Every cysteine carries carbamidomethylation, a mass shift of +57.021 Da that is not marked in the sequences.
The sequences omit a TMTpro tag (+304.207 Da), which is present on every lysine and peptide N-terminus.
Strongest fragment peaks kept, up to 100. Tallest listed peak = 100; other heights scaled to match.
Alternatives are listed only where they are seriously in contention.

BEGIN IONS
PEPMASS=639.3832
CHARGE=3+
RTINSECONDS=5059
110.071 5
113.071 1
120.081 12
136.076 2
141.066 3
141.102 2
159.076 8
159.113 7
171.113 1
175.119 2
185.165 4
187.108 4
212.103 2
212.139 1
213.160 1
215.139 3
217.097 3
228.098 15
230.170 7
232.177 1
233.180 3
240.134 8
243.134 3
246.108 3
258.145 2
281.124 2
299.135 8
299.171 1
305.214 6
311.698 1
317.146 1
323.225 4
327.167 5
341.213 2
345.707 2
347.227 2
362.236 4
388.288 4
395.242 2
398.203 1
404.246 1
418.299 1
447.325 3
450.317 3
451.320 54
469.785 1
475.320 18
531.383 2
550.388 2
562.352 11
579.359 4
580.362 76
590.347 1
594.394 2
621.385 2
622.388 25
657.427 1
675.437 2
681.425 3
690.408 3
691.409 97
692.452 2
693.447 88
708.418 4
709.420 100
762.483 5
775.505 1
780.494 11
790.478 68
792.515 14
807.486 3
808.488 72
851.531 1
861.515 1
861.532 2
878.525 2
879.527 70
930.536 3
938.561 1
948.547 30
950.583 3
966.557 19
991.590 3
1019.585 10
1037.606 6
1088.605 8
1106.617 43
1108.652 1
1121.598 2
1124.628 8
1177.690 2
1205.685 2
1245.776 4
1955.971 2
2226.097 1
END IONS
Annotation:
ion	m/z
y1 +K	451.320
y2 +E	580.362
y3 +I	693.447
y3++	347.227
y4 +V	792.515
y6 +AS	950.583
y8 +AS	1108.652
b1 +G	362.236
b2 +I	475.320
b3 +F	622.388
b4 +S	709.420
b5 +V	808.488
b6 +A	879.527
b7 +S	966.557
b9 +AS	1124.628
y2-H2O	562.352
y3-H2O	675.437
y5-H2O	861.532
b4-H2O	691.409
b5-H2O	790.478
b6-H2O	861.515
b7-H2O	948.547
b8-H2O	1019.585
b9-H2O	1106.617
b10-H2O	1205.685
a2	447.325
a3	594.394
a4	681.425
a5	780.494
a6	851.531
a7	938.561
internal-AS-H2O	141.066
internal-AS	159.076
internal-SV-CO	159.113
internal-VA	171.113
internal-VI-CO	185.165
internal-SV	187.108
internal-VI	213.160
internal-IE-CO	215.139
internal-SAS-H2O	228.098
internal-SVA-H2O	240.134
internal-IE	243.134
internal-SAS	246.108
internal-SVA	258.145
internal-ASAS	317.146
immonium F	120.081
cleaved tag	305.214
Best candidate: GIFSVASASVIEK (0.99)
Monoisotopic mass: 1915.1276 Da | Explained intensity: 88% | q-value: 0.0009 | Protein match: Heat shock 70 kDa protein 4L (Hspa4l, F7F2F3) | Taxon: Rattus norvegicus | Neutral mass: 1915.128 Da | Specificity: one end was not made by the enzyme | Residues whose order the peaks leave open: A8-S9

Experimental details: The sample was obtained from Rattus norvegicus. Digestion protease: trypsin. Instrument used: Q Exactive HF.